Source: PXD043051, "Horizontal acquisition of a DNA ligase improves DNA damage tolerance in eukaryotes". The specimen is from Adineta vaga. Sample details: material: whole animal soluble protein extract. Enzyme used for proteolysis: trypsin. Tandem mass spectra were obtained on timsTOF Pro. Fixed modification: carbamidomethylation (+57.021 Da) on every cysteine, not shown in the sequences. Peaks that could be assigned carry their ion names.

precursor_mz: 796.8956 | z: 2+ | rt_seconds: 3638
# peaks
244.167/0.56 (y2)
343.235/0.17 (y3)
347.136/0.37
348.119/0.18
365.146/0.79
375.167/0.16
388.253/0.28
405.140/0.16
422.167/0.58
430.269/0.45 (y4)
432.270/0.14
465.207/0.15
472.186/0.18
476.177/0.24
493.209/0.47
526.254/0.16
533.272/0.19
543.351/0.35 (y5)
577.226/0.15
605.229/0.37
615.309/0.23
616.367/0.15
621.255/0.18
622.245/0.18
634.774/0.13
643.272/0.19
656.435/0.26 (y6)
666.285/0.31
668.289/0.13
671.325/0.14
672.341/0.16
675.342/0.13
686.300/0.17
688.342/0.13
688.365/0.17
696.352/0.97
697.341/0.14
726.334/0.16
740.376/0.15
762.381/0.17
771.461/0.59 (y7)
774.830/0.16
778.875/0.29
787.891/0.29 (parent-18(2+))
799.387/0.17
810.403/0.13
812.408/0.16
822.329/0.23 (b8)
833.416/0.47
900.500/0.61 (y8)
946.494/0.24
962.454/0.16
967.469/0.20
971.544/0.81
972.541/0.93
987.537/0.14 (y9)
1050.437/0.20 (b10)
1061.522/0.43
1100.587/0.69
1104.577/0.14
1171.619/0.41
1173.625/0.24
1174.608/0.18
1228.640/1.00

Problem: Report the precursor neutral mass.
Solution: 1591.777 Da. Working: subtract the proton mass 1.00728 from the m/z, then multiply by 2.

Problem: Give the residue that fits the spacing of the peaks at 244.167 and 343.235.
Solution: Measured gap 99.068 versus residue mass 99.068: a match to valine (V).

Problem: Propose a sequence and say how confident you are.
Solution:
1) NAYGAESEDLLSVPK: 99%

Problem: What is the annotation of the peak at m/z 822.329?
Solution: The signal at m/z 822.329 is annotated b8: the first 8 residues (NAYGAESE), charge 1+.

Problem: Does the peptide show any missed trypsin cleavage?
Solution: Count: 0.

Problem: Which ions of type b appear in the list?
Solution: b8 and b10.